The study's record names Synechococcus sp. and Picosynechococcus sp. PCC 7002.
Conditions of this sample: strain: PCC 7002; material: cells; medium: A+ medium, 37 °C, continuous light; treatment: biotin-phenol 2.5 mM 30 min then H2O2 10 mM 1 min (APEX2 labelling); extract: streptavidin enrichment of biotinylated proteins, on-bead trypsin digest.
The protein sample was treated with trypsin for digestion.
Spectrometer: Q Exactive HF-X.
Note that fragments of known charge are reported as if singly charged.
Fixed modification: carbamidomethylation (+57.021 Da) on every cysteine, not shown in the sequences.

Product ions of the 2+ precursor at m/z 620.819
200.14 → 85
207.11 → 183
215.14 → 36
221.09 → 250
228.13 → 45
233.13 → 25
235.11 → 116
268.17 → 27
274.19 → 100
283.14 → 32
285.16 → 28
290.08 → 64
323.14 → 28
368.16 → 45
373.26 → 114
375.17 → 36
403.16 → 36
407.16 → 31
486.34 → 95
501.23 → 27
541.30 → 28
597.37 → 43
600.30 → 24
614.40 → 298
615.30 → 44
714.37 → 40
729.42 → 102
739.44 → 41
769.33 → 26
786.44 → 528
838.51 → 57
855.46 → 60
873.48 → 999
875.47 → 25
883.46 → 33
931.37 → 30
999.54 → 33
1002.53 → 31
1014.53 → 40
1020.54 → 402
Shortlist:
1. GYFSGDQLVVR, firm
Molecular formula: C56H85N15O17
Calculated monoisotopic mass: 1239.6248 Da
Intensity explained: 79%
Protein match: Alanine--tRNA ligase (alaS, B1XP68)
Protein positions: 508-518
Order not fixed by the main ion series: G1-Y2, V10-R11
Peak assignments:
y2	274.19
y3	373.26
y4	486.34
y5	614.40
y6	729.42
y7	786.44
y8	873.48
y9	1020.54
b2	221.09
b3	368.16
y5-NH3	597.37
y8-H2O	855.46
y9-H2O	1002.53
FS-CO internal	207.11
FS internal	235.11
FSGD internal	407.16